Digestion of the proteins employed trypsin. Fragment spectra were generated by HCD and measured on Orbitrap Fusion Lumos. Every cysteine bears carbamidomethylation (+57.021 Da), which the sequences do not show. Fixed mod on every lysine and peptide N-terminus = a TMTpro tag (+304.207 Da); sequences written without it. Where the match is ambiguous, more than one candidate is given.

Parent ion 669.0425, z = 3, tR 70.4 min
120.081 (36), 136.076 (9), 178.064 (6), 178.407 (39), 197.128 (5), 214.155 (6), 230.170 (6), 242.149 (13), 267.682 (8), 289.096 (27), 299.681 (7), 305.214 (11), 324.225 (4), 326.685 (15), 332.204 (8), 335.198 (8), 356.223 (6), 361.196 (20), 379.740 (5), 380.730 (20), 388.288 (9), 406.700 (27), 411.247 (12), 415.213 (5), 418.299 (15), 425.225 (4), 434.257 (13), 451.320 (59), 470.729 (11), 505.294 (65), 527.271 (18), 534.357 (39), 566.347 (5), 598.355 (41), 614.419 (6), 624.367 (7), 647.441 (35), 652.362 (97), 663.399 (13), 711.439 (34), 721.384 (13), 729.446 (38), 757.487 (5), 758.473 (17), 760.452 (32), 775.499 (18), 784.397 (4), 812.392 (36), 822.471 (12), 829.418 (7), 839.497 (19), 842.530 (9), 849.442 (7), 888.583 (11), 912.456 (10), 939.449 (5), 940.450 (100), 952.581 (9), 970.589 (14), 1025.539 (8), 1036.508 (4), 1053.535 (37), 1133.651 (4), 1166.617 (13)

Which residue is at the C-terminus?
Lysine (K).

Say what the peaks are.
y1 at 451.320, y2 at 598.355, y2++ at 299.681, y3 at 711.439, y3++ at 356.223, y4 at 839.497, y5 at 952.581, b1 at 434.257, b2 at 505.294, b3 at 652.362, b4 at 812.392, b5 at 940.450, b6 at 1053.535, b7 at 1166.617, y2-CH4SO at 534.357, y2-CH4SO++ at 267.682, y3-CH4SO at 647.441, y3-CH4SO++ at 324.225, y4-CH4SO at 775.499, y4-NH3 at 822.471, y5-CH4SO at 888.583, b6-NH3 at 1036.508, a3 at 624.367, a4 at 784.397, a5 at 912.456, a6 at 1025.539, int. QL-CO at 214.155, int. QL at 242.149, int. CQ at 289.096, imm F at 120.081, intact tag at 305.214

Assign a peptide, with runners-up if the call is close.
EAFCQLLQLM[Oxidation]K
Confidence: 99%
Probable co-eluting peptide: LPVDLQYLPPDK (3+), giving y2 at 566.347, b3 at 614.419, y3 at 663.399, b4 at 729.446, y4 at 760.452, b5 at 842.530, b6 at 970.589, b7 at 1133.651